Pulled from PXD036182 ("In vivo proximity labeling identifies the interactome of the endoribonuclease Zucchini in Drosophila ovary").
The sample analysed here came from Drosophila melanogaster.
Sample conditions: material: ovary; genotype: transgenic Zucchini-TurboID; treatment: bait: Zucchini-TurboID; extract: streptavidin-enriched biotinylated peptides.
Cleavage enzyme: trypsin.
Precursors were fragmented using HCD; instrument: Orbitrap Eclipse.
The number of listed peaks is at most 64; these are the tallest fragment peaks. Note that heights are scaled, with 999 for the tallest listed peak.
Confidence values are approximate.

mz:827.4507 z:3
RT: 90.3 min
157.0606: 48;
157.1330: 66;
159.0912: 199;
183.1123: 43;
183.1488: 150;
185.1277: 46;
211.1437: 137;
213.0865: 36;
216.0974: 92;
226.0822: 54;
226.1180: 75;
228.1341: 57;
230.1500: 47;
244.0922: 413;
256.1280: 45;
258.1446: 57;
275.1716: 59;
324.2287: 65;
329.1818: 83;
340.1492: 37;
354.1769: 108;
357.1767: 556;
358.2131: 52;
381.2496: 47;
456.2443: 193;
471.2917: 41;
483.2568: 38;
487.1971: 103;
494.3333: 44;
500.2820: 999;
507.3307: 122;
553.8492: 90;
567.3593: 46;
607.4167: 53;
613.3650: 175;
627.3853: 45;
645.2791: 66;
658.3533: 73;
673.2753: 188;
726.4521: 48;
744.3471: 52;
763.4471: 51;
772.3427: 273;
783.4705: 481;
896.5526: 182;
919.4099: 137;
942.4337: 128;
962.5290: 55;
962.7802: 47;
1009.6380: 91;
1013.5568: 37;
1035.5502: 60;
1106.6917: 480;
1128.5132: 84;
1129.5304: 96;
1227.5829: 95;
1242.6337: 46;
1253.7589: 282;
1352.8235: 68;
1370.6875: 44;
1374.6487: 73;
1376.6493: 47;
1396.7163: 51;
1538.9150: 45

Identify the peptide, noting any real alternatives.
* NEIVPASC(+57.02)AWVFPLLGILPQQK (confidence 99%)

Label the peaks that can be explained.
* 500.28 = y4
* 357.18 = b3
* 783.47 = y7
* 1106.69 = y10
* 244.09 = b2
* 1253.76 = y11
* 159.09 = W immonium
* 456.24 = b4
* 673.28 = PASC(+57.02)AW internal
* 896.55 = y8
* 613.37 = y5
* 183.15 = PL-CO internal
* 211.14 = PL internal
* 942.43 = b9
* 354.18 = PQQ internal
* 487.20 = PASC(+57.02)A internal
* 1227.58 = b11
* 216.10 = a2
* 1009.64 = y9
* 553.85 = y10(2+)
* 1128.51 = b10
* 329.18 = a3
* 226.12 = PQ internal
* 1374.65 = b12
* 1352.82 = y12
* 324.23 = PLL internal
* 275.17 = y2
* 258.14 = y2-NH3
* 226.08 = b2-H2O
* 607.42 = PLLGIL internal
* 358.21 = FPL internal
* 726.45 = y6
* 381.25 = IVPA internal
* 627.39 = y11(2+)
* 256.13 = PAS internal
* 1538.92 = y13
* 494.33 = PLLGI internal
* 483.26 = y4-NH3
* 340.15 = b3-NH3